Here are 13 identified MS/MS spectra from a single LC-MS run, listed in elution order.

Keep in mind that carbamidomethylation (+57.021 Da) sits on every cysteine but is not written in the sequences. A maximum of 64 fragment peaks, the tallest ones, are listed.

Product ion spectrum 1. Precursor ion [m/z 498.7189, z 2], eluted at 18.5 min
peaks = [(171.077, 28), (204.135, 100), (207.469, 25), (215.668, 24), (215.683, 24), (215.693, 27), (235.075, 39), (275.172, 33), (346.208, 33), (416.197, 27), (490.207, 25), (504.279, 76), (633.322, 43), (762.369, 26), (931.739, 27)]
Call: M[Oxidation]SEESAAAGK
How sure: 99%
Modified residues: oxidation on M1
Explained intensity: 77%
Backbone bonds with an ion: 6 of 9
Peak labels: 171.077 b2-CH4SO; 204.135 y2; 235.075 b2; 275.172 y3; 346.208 y4; 416.197 y9-H2O++; 490.207 precursor-NH3++; 504.279 y6; 633.322 y7; 762.369 y8

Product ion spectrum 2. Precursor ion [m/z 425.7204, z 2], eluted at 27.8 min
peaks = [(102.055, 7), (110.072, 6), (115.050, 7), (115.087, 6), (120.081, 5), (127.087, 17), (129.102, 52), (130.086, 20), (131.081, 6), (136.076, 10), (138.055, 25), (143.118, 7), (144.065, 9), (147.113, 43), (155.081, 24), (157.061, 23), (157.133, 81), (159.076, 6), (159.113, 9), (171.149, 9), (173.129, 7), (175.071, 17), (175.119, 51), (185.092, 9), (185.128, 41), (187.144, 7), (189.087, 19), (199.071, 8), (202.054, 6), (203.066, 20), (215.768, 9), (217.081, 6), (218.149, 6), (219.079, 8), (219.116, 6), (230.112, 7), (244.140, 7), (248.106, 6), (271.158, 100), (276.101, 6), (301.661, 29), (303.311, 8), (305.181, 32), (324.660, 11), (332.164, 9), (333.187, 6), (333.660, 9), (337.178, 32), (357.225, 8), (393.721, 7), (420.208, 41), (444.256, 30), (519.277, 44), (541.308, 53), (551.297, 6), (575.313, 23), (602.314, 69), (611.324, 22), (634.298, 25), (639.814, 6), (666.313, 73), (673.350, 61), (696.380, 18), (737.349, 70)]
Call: LAM[Oxidation]VDSAK
How sure: 99%
Modified residues: oxidation on M3
Explained intensity: 49%
Backbone bonds with an ion: 7 of 7
Peak labels: 129.102 y1-H2O; 130.086 y1-NH3; 147.113 y1; 157.133 a2; 185.128 b2; 218.149 y2; 301.661 y6-CH4SO++; 305.181 y3; 332.164 b3; 333.660 y6++; 393.721 precursor-CH4SO++; 420.208 y4; 519.277 y5; 602.314 y6-CH4SO; 666.313 y6; 673.350 y7-CH4SO; 737.349 y7

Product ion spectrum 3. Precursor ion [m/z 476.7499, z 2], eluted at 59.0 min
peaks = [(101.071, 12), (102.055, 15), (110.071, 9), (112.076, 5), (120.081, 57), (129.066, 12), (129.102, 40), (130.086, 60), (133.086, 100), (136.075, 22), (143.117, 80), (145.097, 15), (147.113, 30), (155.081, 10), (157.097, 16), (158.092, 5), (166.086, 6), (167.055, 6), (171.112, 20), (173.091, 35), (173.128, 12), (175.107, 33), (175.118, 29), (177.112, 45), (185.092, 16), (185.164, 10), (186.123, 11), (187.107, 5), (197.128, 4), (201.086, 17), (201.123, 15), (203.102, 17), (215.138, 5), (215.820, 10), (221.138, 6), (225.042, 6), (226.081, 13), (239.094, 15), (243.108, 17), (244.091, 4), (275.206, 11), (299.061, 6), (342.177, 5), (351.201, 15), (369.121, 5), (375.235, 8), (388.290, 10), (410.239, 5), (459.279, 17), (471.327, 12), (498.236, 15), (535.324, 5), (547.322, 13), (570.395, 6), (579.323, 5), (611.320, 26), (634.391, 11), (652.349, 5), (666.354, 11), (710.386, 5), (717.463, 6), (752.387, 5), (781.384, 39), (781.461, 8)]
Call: AGNVIM[Oxidation]FGK
How sure: 99%
Modified residues: oxidation on M6
Explained intensity: 31%
Backbone bonds with an ion: 6 of 8
Peak labels: 101.071 a2; 120.081 immonium F; 129.066 b2; 129.102 y1-H2O; 130.086 y1-NH3; 147.113 y1; 186.123 y2-H2O; 187.107 y2-NH3; 226.081 b3-NH3; 243.108 b3; 342.177 b4; 351.201 y3; 498.236 y4; 547.322 y5-CH4SO; 611.320 y5; 710.386 y6
Apparently also in the isolation window: TTAENEFVM[Oxidation]LKK, charge 3, m/z 476.25; its peaks: 203.102 b2; 275.206 y2; 388.290 y3; 535.324 y4; 634.391 y5; 781.461 y6

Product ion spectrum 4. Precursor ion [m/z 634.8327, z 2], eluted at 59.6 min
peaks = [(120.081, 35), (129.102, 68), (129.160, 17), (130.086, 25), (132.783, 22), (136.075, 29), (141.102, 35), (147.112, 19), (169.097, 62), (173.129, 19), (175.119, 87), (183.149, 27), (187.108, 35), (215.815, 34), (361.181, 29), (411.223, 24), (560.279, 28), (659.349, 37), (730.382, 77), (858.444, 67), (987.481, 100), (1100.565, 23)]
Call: APLEQAVQAADR
How sure: 99%
Modified residues: none
Explained intensity: 63%
Backbone bonds with an ion: 8 of 11
Peak labels: 141.102 a2; 169.097 b2; 175.119 y1; 361.181 y3; 411.223 b4; 560.279 y5; 659.349 y6; 730.382 y7; 858.444 y8; 987.481 y9; 1100.565 y10

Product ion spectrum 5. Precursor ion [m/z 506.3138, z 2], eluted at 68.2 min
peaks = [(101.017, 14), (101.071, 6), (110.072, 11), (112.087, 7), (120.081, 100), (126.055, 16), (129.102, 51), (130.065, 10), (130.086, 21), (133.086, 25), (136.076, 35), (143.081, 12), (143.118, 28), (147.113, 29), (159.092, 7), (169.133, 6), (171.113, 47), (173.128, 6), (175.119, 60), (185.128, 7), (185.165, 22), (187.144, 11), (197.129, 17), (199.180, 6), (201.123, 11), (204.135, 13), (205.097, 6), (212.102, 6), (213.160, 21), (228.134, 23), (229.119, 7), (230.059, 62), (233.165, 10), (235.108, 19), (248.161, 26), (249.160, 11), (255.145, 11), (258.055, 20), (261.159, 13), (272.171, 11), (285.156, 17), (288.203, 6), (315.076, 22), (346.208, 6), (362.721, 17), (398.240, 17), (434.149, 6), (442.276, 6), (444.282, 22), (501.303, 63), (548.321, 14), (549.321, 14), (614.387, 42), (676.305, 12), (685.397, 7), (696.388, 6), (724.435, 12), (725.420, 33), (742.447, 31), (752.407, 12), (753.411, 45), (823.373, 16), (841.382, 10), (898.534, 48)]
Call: IGVQIGPVTK
How sure: 99%
Modified residues: none
Explained intensity: 39%
Backbone bonds with an ion: 8 of 9
Peak labels: 101.071 immonium Q; 129.102 y1-H2O; 130.086 y1-NH3; 143.118 a2; 147.113 y1; 171.113 b2; 248.161 y2; 285.156 int GVQ; 362.721 y7-H2O++; 398.240 b4; 444.282 y4; 501.303 y5; 614.387 y6; 724.435 y7-H2O; 725.420 y7-NH3; 742.447 y7; 898.534 y9

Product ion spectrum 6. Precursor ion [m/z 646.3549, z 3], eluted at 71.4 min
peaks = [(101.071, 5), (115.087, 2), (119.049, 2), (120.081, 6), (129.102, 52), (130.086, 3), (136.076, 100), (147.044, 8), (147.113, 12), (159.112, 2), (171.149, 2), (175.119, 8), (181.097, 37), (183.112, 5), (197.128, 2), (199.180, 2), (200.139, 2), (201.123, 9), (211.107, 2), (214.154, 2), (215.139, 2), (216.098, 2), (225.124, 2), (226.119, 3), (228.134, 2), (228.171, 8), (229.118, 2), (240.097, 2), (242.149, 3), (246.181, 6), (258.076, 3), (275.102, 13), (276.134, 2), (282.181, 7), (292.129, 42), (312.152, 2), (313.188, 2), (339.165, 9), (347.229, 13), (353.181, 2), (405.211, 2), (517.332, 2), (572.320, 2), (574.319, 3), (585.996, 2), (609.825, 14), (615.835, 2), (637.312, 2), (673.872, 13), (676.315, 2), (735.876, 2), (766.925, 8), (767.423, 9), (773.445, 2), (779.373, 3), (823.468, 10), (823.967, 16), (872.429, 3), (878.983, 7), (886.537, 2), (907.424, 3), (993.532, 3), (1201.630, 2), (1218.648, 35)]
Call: YQISVKPQGYQQAVTVK
How sure: 99%
Modified residues: none
Explained intensity: 75%
Backbone bonds with an ion: 10 of 16
Peak labels: 101.071 immonium Q; 129.102 y1-H2O; 130.086 y1-NH3; 136.076 immonium Y; 147.113 y1; 183.112 int IS-H2O; 201.123 int IS; 214.154 int QI-CO; 215.139 y4-NH3++; 226.119 int PQ; 228.171 y2-H2O; 242.149 int QI; 246.181 y2; 275.102 b2-NH3; 292.129 b2; 347.229 y3; 405.211 b3; 517.332 y5; 609.825 y11++; 673.872 y12++; 766.925 y14++; 767.423 y14++ isotope; 773.445 y7; 823.468 y15++; 823.967 y15++ isotope; 878.983 y16-NH3++; 993.532 y9; 1201.630 y11-NH3; 1218.648 y11

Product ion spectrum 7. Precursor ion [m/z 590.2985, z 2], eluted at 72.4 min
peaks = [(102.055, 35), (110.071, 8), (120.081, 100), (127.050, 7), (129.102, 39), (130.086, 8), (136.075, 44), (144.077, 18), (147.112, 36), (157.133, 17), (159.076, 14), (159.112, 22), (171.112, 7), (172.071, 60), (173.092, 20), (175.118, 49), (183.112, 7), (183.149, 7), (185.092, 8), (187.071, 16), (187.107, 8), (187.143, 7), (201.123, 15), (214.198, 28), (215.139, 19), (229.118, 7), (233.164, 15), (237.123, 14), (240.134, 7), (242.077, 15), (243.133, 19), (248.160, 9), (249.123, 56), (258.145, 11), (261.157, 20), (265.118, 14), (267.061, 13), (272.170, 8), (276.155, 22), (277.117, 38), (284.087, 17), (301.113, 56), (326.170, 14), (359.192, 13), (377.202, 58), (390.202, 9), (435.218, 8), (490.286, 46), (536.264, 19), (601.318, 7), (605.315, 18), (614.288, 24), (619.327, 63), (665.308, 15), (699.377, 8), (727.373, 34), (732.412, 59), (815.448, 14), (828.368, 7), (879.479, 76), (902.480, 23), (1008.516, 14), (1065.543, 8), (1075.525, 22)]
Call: NGEFIEITEK
How sure: 99%
Modified residues: none
Explained intensity: 64%
Backbone bonds with an ion: 9 of 9
Peak labels: 102.055 immonium E; 120.081 immonium F; 129.102 y1-H2O; 130.086 y1-NH3; 144.077 a2; 147.112 y1; 159.076 int GE-CO; 172.071 b2; 187.071 int GE; 187.143 int IT-CO; 215.139 int IT; 233.164 int FI-CO; 243.133 int IE; 249.123 int EF-CO; 258.145 y2-H2O; 261.157 int FI; 276.155 y2; 277.117 int EF; 284.087 b3-NH3; 301.113 b3; 359.192 y3-H2O; 377.202 y3; 390.202 int EFI; 490.286 y4; 601.318 y5-H2O; 619.327 y5; 732.412 y6; 879.479 y7; 1008.516 y8; 1065.543 y9

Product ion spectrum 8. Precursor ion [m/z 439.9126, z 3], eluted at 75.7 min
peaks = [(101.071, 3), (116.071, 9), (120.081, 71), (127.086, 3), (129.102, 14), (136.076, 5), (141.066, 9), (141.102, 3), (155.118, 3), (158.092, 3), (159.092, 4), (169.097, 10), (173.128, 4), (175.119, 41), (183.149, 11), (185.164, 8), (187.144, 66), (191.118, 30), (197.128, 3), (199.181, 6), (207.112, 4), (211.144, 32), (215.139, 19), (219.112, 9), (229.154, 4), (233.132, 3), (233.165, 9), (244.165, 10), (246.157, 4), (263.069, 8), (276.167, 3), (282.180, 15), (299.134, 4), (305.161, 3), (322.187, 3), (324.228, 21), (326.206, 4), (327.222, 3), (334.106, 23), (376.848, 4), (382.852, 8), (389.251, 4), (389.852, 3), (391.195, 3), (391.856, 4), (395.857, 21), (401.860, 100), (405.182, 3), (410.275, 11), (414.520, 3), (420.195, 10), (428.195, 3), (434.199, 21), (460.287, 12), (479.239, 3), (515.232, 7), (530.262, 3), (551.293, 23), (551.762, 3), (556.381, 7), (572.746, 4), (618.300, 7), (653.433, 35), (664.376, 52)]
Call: AFADM[Oxidation]IPAIKPK
How sure: 90%
Modified residues: oxidation on M5
Explained intensity: 27%
Backbone bonds with an ion: 4 of 11
Peak labels: 120.081 immonium F; 129.102 y1-H2O; 191.118 a2; 219.112 b2; 244.165 y2; 282.180 int IPA; 327.222 y6++; 334.106 int ADM[Oxidation]; 410.275 int PAIK; 556.381 y5; 653.433 y6

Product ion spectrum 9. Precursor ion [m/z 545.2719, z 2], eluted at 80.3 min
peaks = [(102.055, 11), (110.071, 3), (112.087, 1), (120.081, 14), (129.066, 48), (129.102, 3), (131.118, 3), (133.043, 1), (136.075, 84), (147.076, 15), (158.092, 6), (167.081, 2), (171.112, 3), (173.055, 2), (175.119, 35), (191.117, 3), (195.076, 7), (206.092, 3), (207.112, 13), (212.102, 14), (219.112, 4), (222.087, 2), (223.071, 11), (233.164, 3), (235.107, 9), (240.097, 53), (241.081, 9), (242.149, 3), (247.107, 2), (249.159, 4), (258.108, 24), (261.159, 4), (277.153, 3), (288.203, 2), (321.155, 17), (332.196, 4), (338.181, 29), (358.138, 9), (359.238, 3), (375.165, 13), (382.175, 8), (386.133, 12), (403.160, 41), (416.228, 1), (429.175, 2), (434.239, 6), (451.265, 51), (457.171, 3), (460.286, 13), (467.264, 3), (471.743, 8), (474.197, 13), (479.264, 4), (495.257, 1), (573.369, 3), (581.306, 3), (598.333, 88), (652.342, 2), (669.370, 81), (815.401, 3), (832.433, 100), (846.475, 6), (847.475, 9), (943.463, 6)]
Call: EQYAFLYR
How sure: 99%
Modified residues: none
Explained intensity: 78%
Backbone bonds with an ion: 6 of 7
Peak labels: 102.055 a1; 112.087 immonium R-NH3; 120.081 immonium F; 136.075 immonium Y; 158.092 y1-NH3; 175.119 y1; 191.117 int AF-CO; 207.112 int YA-CO; 219.112 int AF; 233.164 int FL-CO; 235.107 int YA; 240.097 b2-H2O; 241.081 b2-NH3; 249.159 int LY-CO; 258.108 b2; 261.159 int FL; 277.153 int LY; 321.155 y2-NH3; 332.196 int AFL; 338.181 y2; 382.175 int YAF; 403.160 b3-H2O; 434.239 y3-NH3; 451.265 y3; 474.197 b4-H2O; 495.257 int YAFL; 581.306 y4-NH3; 598.333 y4; 652.342 y5-NH3; 669.370 y5; 815.401 y6-NH3; 832.433 y6; 943.463 y7-NH3

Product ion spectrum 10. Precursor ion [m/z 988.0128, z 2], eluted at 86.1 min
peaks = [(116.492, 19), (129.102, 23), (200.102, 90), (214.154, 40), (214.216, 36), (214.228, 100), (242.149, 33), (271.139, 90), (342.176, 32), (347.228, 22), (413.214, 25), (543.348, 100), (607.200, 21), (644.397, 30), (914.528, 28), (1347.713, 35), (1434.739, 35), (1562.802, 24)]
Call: AQAAAQSGAFDAEITPVTVK
How sure: 90%
Modified residues: none
Explained intensity: 65%
Backbone bonds with an ion: 9 of 19
Peak labels: 129.102 y1-H2O; 200.102 b2; 271.139 b3; 342.176 b4; 347.228 y3; 413.214 b5; 543.348 y5; 644.397 y6; 1347.713 y13; 1434.739 y14; 1562.802 y15

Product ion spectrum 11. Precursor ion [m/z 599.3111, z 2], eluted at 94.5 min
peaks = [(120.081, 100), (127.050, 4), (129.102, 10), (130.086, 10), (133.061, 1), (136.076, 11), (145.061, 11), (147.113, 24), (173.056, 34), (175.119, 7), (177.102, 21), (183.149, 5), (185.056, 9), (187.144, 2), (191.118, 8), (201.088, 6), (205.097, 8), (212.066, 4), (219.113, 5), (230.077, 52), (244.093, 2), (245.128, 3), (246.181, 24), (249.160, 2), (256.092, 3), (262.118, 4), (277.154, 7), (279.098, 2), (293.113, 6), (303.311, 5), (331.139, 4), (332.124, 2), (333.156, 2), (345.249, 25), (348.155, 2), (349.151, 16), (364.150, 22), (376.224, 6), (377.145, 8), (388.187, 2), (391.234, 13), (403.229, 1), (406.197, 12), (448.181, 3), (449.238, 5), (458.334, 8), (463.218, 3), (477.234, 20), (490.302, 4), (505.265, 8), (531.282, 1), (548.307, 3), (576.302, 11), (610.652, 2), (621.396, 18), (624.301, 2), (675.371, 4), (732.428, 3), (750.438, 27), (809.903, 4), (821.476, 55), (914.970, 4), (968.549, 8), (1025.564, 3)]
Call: DGGFAEYIVVK
How sure: 99%
Modified residues: none
Explained intensity: 84%
Backbone bonds with an ion: 9 of 10
Peak labels: 120.081 immonium F; 129.102 y1-H2O; 130.086 y1-NH3; 136.076 immonium Y; 145.061 a2; 147.113 y1; 173.056 b2; 177.102 int GF-CO; 191.118 int FA-CO; 201.088 int AE; 205.097 int GF; 212.066 b3-H2O; 219.113 int FA; 230.077 b3; 246.181 y2; 249.160 int YI-CO; 262.118 int GGF; 277.154 int YI; 293.113 int EY; 333.156 int GGFA; 345.249 y3; 348.155 int FAE; 349.151 a4; 364.150 int AEY; 376.224 int YIV; 377.145 b4; 388.187 int EYI-H2O; 406.197 int EYI; 448.181 b5; 458.334 y4; 477.234 int AEYI; 505.265 int EYIV; 621.396 y5; 732.428 y6-H2O; 750.438 y6; 821.476 y7; 968.549 y8; 1025.564 y9

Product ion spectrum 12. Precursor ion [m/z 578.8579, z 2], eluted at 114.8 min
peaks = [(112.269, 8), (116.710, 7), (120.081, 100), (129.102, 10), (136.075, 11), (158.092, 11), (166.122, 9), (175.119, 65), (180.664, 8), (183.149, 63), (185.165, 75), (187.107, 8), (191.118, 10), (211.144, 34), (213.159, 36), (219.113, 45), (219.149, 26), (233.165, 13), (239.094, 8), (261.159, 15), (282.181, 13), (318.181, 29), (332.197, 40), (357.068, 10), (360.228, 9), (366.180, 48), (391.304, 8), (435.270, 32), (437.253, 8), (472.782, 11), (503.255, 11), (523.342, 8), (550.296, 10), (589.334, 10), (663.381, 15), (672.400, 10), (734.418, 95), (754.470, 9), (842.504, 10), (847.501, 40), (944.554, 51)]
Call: IVPLAIDFLR
How sure: 99%
Modified residues: none
Explained intensity: 69%
Backbone bonds with an ion: 7 of 9
Peak labels: 120.081 immonium F; 158.092 y1-NH3; 175.119 y1; 183.149 int PL-CO; 185.165 a2; 211.144 int PL; 213.159 b2; 233.165 int FL-CO; 261.159 int FL; 282.181 int PLA; 332.197 y5++; 435.270 y3; 472.782 y8++; 550.296 y4; 663.381 y5; 734.418 y6; 847.501 y7; 944.554 y8

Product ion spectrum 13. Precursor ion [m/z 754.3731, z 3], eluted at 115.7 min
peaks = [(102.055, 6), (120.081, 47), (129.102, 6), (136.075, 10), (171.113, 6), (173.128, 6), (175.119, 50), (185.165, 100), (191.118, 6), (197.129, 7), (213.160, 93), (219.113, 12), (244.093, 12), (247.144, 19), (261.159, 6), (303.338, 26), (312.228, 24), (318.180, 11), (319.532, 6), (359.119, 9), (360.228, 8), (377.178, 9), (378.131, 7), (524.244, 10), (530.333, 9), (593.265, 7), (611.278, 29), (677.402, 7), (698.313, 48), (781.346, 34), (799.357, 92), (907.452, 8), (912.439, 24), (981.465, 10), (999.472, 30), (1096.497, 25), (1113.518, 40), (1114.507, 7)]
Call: VIVFAFDDQINSLTSSFSDR
How sure: 99%
Modified residues: none
Explained intensity: 90%
Backbone bonds with an ion: 14 of 19
Peak labels: 120.081 immonium F; 175.119 y1; 185.165 a2; 191.118 int FA-CO; 213.160 b2; 219.113 int FA; 244.093 int DQ; 247.144 int VF; 312.228 b3; 318.180 int VFA; 359.119 int DDQ; 360.228 int IVF; 377.178 y3; 378.131 int FDD; 524.244 y4; 530.333 b5; 593.265 y5-H2O; 611.278 y5; 677.402 b6; 698.313 y6; 781.346 y7-H2O; 799.357 y7; 907.452 b8; 912.439 y8; 981.465 y9-H2O; 999.472 y9; 1096.497 y10-NH3; 1113.518 y10

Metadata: The protease used was trypsin. Measurements were performed with Q Exactive HF as the instrument.